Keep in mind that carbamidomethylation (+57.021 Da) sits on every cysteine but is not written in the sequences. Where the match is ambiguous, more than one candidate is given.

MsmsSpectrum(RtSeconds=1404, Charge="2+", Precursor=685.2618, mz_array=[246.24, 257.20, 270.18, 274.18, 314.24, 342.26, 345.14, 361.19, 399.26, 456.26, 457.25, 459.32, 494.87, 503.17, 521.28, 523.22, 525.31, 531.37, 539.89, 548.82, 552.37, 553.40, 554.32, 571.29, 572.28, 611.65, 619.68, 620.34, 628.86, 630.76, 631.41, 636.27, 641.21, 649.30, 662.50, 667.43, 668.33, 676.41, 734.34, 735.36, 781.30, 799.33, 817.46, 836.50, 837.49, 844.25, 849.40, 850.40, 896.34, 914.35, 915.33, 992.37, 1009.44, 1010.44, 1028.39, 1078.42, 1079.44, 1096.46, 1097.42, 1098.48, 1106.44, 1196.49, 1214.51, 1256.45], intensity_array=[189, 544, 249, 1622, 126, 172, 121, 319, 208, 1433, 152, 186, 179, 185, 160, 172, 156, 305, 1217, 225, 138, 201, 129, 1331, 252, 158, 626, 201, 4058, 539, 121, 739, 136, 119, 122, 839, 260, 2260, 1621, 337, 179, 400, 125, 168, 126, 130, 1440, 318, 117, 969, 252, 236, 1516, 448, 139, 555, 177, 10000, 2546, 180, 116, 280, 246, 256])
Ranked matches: {"ICSCDYDGGSVH": "99%"}
Modifications: only the fixed ones; Formula: C54H80N16O22S2; Monoisotopic mass: 1368.5075 Da; Mass error: +1.2 ppm; Share of listed intensity explained: 76%; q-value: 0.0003; Observed mass: 1368.509 Da; Order not shown by the fragments: S10-V11
Assigned peaks: {"y(3)": 342.26, "y(4)": 399.26, "y(5)": 456.26, "y(6)": 571.29, "y(7)": 734.34, "y(8)": 849.40, "y(9)": 1009.44, "y(10)": 1096.46, "y(10)^2+": 548.82, "y(11)": 1256.45, "y(11)^2+": 628.86, "b(2)": 274.18, "b(3)": 361.19, "b(5)": 636.27, "b(6)": 799.33, "b(7)": 914.35, "b(9)": 1028.39, "b(11)": 1214.51, "y(6)-H2O": 553.40, "y(10)-H2O": 1078.42, "y(10)-H2O^2+": 539.89, "b(11)-H2O": 1196.49, "p-H2O^2+": 676.41, "y(5) M+1": 457.25, "y(6) M+1": 572.28, "y(7) M+1": 735.36, "y(8) M+1": 850.40, "b(7) M+1": 915.33, "y(10)-H2O M+1": 1079.44}

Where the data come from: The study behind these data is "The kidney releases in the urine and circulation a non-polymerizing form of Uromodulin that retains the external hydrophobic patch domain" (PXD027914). Origin (species): Homo sapiens. Experimental condition: method: Orbitrap Fusion Lumos, chymotrypsin digest, CID. The enzyme used for digestion was chymotrypsin. These are CID spectra. The fragment scans are low resolution (about ±0.5 m/z).